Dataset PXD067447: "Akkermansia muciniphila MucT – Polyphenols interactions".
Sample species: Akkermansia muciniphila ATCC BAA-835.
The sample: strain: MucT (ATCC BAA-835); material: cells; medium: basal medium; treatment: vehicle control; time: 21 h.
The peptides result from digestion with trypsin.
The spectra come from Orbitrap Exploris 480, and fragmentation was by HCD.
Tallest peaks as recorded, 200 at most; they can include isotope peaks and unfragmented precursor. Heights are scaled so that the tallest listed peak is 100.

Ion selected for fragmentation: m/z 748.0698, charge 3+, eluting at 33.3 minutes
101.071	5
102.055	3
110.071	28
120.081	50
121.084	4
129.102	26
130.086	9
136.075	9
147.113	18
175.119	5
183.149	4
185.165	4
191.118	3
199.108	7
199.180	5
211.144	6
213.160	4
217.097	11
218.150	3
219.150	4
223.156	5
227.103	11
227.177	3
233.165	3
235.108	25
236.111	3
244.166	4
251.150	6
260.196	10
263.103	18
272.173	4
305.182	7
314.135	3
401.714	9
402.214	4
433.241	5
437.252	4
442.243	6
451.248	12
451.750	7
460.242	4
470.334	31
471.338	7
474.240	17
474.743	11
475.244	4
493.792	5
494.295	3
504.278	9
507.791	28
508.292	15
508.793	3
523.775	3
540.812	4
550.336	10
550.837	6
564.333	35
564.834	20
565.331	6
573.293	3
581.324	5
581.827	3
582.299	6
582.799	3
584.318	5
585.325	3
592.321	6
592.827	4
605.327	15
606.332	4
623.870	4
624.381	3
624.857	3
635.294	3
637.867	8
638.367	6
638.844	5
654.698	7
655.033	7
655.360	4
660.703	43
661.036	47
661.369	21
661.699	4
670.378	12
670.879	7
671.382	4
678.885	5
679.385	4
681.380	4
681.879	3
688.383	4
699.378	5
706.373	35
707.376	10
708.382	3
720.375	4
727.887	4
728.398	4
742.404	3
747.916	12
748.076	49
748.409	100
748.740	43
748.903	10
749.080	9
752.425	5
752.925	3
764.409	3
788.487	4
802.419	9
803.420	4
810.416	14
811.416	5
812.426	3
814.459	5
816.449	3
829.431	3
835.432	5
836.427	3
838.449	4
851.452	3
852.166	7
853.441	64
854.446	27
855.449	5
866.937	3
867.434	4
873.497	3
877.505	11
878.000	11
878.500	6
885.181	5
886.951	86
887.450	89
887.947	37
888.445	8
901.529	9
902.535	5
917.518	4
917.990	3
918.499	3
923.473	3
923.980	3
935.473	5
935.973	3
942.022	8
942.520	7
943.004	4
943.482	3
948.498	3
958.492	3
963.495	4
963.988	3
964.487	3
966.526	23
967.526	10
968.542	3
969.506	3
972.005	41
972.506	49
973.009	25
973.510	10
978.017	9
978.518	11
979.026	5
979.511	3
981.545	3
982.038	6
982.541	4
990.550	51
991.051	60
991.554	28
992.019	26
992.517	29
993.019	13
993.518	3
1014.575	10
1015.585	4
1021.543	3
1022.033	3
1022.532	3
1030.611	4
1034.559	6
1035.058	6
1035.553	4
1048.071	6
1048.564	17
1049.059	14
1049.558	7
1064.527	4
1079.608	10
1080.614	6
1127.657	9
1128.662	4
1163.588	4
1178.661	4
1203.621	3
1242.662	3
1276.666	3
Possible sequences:
* FDPESFRGKVLIFTTAQSAK (99%)
Modified residues: none | Chemical formula: C103H160N26O30 | Theoretical neutral mass: 2241.1794 Da | Error: +3.7 ppm | Neutral mass: 2241.188 Da
Annotated peaks: y1 = 147.113, y2 = 218.150, y3 = 305.182, y4 = 433.241, y5 = 504.278, y6 = 605.327, y7 = 706.373, y8 = 853.441, y9 = 966.526, y10 = 1079.608, y16++ = 877.505, y17++ = 942.022, y18++ = 990.550, y18+++ = 660.703, y19++ = 1048.071, b2 = 263.103, b9 = 1064.527, b10 = 1163.588, b10++ = 582.299, b11 = 1276.666, b11++ = 638.844, b17++ = 969.506, y1-H2O = 129.102, y1-NH3 = 130.086, y8-H2O = 835.432, y11-NH3++ = 581.324, y18-H2O++ = 981.545, y18-NH3++ = 982.038, b10-H2O++ = 573.293, a2 = 235.108, int(PES) = 314.135, immonium Q = 101.071, immonium E = 102.055, immonium F = 120.081, immonium F iso1 = 121.084, a2 iso1 = 236.111, y11-NH3++ iso1 = 581.827, b10++ iso1 = 582.799, y6 iso1 = 606.332, y18+++ iso1 = 661.036, y18+++ iso2 = 661.369, y18+++ iso3 = 661.699, y7 iso1 = 707.376, y7 iso2 = 708.382, y8-H2O iso1 = 836.427, y8 iso1 = 854.446, y8 iso2 = 855.449, y16++ iso1 = 878.000, y16++ iso2 = 878.500, y17++ iso1 = 942.520, y9 iso1 = 967.526, y18-NH3++ iso1 = 982.541, y18++ iso1 = 991.051, y18++ iso2 = 991.554, y10 iso1 = 1080.614